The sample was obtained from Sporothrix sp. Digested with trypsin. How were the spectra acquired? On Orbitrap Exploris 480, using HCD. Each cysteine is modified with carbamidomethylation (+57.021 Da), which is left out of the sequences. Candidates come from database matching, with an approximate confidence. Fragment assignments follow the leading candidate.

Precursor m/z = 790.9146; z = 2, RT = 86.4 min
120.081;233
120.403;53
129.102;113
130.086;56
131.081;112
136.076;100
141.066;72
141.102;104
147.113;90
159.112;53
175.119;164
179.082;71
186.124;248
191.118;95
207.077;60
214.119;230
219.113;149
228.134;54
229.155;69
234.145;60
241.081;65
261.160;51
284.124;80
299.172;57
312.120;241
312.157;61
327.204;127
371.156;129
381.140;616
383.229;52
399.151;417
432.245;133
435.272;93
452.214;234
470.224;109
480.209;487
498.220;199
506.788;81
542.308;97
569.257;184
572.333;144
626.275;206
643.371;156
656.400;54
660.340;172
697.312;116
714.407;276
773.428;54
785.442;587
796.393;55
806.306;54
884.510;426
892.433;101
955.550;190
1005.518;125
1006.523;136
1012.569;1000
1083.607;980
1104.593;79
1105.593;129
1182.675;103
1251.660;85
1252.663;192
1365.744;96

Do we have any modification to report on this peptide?
Yes, the peptide has cyclisation to pyroglutamate on the N-terminus.

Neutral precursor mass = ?
First m/z − 1.00728, then × 2: 1579.815 Da.

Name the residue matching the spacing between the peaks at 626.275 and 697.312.
The distance between the peaks is 71.037, which fits the residue mass of alanine (A), 71.037.

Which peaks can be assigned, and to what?
175.119 is y1 | 435.272 is y3 | 572.333 is y4 | 643.371 is y5 | 714.407 is y6 | 785.442 is y7 | 884.510 is y8 | 955.550 is y9 | 1012.569 is y10 | 506.788 is y10^2 | 1083.607 is y11 | 542.308 is y11^2 | 1182.675 is y12 | 241.081 is b2 | 312.120 is b3 | 399.151 is b4 | 498.220 is b5 | 569.257 is b6 | 626.275 is b7 | 697.312 is b8 | 381.140 is b4-H2O | 480.209 is b5-H2O | 284.124 is a3 | 371.156 is a4 | 470.224 is a5 | 214.119 is int(AAA) | 228.134 is int(VAG) | 261.160 is int(FI) | 299.172 is int(VAGA) | 120.081 is imm(F)

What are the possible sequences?
(-17.03)-QEASVAGAVAAAHFIR (very strong)

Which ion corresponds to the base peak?
m/z: 1012.569 | Ion: y10 | Description: the last 10 residues (GAVAAAHFIR), charge 1+

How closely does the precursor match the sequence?
theoretical_mz=790.9126; error=+2.5 ppm.

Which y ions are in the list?
y1, y3, y4, y5, y6, y7, y8, y9, y10, y11 and y12.